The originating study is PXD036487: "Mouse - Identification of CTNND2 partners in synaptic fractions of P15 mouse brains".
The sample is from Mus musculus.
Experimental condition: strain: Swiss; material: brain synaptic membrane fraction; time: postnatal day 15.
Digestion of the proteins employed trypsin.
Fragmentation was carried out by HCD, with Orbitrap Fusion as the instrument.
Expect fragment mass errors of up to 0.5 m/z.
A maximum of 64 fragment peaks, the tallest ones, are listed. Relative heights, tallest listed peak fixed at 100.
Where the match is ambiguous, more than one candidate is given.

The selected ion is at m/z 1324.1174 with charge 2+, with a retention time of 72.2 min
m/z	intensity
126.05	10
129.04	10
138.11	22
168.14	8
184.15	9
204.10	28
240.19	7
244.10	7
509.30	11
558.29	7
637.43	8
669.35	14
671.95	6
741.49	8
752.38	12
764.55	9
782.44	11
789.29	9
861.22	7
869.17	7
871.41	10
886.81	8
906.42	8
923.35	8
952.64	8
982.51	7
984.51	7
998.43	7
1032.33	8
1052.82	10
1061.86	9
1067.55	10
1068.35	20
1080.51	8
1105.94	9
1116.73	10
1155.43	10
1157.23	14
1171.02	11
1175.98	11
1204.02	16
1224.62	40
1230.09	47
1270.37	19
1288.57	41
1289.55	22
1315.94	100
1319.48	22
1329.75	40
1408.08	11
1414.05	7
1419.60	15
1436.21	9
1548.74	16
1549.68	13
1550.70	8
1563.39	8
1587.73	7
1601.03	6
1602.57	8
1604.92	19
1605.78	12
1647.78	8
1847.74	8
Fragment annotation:
1315.94 → prec-NH3²⁺
1288.57 → y11
1289.55 → y11 iso1
1548.74 → y13
1419.60 → y12
669.35 → b8-H2O
1549.68 → y13 iso1
752.38 → y7
509.30 → y5
782.44 → b9-H2O
871.41 → b10
129.04 → y1-H2O
637.43 → y6
1847.74 → y16
1647.78 → y14
558.29 → a7
982.51 → b11-H2O
What it could be:
1. LEGAGSATIAEVEMPFYEDKSGMSK, good
Modifications: none
Formula: C114H179N27O41S2
Calculated mass: 2646.2193 Da
Precursor error: +0.3 ppm
Protein match: Microtubule-associated protein 2 (Map2, P20357)
Protein positions: 545-569
Taxon: Mus musculus
Precursor neutral mass: 2646.220 Da